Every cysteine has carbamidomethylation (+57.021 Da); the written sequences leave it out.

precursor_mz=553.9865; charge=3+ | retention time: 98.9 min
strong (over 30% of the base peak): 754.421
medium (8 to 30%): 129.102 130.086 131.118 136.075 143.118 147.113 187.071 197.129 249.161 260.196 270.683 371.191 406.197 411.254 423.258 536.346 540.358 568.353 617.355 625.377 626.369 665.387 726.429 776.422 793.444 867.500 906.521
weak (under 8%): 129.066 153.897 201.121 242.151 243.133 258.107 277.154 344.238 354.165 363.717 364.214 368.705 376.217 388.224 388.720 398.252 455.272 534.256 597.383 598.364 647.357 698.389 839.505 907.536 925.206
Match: GALRGLGELQELYLK
How sure: 0.99
Precursor mass error: +1.3 ppm | Explained intensity: 80% | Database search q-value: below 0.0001 | Protein match: Platelet glycoprotein Ib alpha chain (GP1BA, P07359) | Position in protein: 134-148 | Observed mass: 1658.938 Da | Termini: one end was not made by the enzyme
What each peak is: [(147.11, "y1"), (260.20, "y2"), (423.26, "y3"), (536.35, "y4"), (665.39, "y5"), (793.44, "y6"), (906.52, "y7"), (129.07, "b2"), (242.15, "b3"), (398.25, "b4"), (455.27, "b5"), (568.35, "b6"), (625.38, "b7"), (754.42, "b8"), (867.50, "b9"), (129.10, "y1-H2O"), (130.09, "y1-NH3"), (776.42, "y6-NH3"), (388.22, "y6-H2O++"), (368.71, "b8-H2O++"), (540.36, "a6"), (597.38, "a7"), (726.43, "a8"), (839.51, "a9"), (187.07, "int. GE"), (243.13, "int. EL"), (249.16, "int. LY-CO"), (258.11, "int. QE"), (277.15, "int. LY"), (371.19, "int. ELQ"), (406.20, "int. ELY"), (534.26, "int. QELY"), (136.08, "imm Y")]

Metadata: The sample originates from Homo sapiens. Recorded for this sample: material: L-PRF conditioned medium; extract: conditioned medium, 3 kDa ultrafiltration. Enzyme: trypsin. Acquisition: HCD on LTQ Orbitrap Elite.